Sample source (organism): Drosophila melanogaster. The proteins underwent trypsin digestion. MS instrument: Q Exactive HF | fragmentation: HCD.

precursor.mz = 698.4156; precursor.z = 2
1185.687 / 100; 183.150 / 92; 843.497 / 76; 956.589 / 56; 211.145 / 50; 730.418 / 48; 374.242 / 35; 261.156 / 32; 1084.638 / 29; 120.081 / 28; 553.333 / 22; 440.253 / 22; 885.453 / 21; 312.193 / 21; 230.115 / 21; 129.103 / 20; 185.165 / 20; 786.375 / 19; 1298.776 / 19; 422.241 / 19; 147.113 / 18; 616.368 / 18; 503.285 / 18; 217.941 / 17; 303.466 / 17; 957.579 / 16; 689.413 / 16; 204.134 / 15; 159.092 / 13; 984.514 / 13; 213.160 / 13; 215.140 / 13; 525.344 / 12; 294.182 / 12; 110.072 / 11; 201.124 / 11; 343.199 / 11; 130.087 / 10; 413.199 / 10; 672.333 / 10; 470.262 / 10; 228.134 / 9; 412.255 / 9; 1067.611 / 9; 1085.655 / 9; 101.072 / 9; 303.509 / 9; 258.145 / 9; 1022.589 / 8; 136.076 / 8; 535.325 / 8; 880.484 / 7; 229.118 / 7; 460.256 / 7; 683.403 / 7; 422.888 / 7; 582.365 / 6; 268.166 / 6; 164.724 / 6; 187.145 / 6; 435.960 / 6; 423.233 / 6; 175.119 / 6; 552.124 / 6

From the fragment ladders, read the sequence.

The precursor at m/z 698.4156, charge 2+, has a neutral mass of 1394.817 Da.

Series: y; read from: C-terminus; start: water plus a proton (19.018):
y1 147.113: +128.095 = K
y2 204.134: +57.021 = G
y3 261.156: +57.022 = G
y4 374.242: +113.086 = L/I
y5 503.285: +129.043 = E
y6 616.368: +113.083 = L/I
y7 730.418: +114.050 = N
y8 843.497: +113.079 = L/I
y9 956.589: +113.092 = L/I
y10 1084.638: +128.049 = Q
y11 1185.687: +101.049 = T
y12 1298.776: +113.089 = L/I
What is left from the last y ion to MH+: 97.05 = P

b-ion series, N-terminus onward, starting at 1.007 (a proton):
b2 211.145: +210.138 = perhaps L/I + P (order unknown)
b3 312.193: +101.048 = T
b4 440.253: +128.060 = Q
b5 553.333: +113.080 = L/I
b(n) 1022.589: +469.256 = a gap of unknown composition

Assigned peptide PLTQLLNLELGGK, theoretical mass 1394.813 Da. The mass differences alone cannot distinguish L from I.

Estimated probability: 0.99
Identified fragments:
147.11	y1
204.13	y2
261.16	y3
374.24	y4
503.29	y5
616.37	y6
730.42	y7
843.50	y8
956.59	y9
1084.64	y10
1185.69	y11
1298.78	y12
211.15	b2
312.19	b3
440.25	b4
553.33	b5
1022.59	b9
129.10	y1-H2O
130.09	y1-NH3
1067.61	y10-NH3
294.18	b3-H2O
422.24	b4-H2O
535.33	b5-H2O
183.15	a2
412.26	a4
525.34	a5
689.41	precursor-H2O++
187.15	int LT-CO
215.14	int LT
228.13	int LN
230.12	int TQ
343.20	int LTQ
470.26	int LNLE
101.07	imm. Q